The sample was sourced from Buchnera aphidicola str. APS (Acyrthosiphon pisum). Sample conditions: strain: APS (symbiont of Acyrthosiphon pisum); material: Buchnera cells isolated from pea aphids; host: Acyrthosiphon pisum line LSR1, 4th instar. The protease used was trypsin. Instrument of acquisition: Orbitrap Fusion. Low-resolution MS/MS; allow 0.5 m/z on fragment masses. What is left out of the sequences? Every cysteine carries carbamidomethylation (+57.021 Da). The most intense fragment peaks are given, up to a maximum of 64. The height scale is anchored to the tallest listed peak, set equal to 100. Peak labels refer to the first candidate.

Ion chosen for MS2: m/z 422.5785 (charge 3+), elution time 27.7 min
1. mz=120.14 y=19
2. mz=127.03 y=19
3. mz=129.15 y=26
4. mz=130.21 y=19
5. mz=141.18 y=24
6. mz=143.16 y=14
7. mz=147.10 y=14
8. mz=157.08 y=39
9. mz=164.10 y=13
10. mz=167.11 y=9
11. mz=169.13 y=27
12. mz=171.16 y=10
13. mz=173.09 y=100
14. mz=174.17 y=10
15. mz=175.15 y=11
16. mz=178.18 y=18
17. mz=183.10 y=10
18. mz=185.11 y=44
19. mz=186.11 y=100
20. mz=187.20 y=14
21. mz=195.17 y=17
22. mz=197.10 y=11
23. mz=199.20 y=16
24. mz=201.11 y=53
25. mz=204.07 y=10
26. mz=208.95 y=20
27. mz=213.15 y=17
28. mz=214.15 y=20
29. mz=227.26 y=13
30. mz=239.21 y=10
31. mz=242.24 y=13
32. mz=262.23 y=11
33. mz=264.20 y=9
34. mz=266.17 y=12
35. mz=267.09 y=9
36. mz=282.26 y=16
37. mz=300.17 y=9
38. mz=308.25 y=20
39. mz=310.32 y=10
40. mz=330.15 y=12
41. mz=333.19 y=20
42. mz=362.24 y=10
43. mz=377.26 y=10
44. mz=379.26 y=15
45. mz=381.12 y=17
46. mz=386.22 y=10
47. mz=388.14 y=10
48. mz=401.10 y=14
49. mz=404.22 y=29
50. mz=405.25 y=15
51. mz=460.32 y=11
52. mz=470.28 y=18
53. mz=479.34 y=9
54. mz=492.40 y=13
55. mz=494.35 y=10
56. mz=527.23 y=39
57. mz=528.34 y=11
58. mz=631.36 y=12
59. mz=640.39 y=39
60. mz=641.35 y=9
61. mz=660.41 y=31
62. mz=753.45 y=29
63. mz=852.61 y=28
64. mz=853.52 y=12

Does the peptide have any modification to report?
Nope.

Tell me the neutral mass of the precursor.
Result 1264.714 Da; calc: (m/z − 1.00728) × 3.

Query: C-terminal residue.
That is lysine (K).

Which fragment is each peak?
ion	m/z
y1-H2O	129.15
y1	147.10
a2	186.11
b2-NH3	197.10
b2	214.15
y2	262.23
y3	333.19
y7++	377.26
a4	386.22
y4	470.28
y5	527.23
y5 isotope	528.34
y6	640.39
y6 isotope	641.35
y7	753.45
y8	852.61
y8 isotope	853.52

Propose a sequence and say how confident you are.
NVSIVLLGHADK, probability 99%

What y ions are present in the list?
y1, y2, y3, y4, y5, y6, y7 and y8.

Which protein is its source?
Outer membrane protein A (ompA, P57414), residues 262 to 273.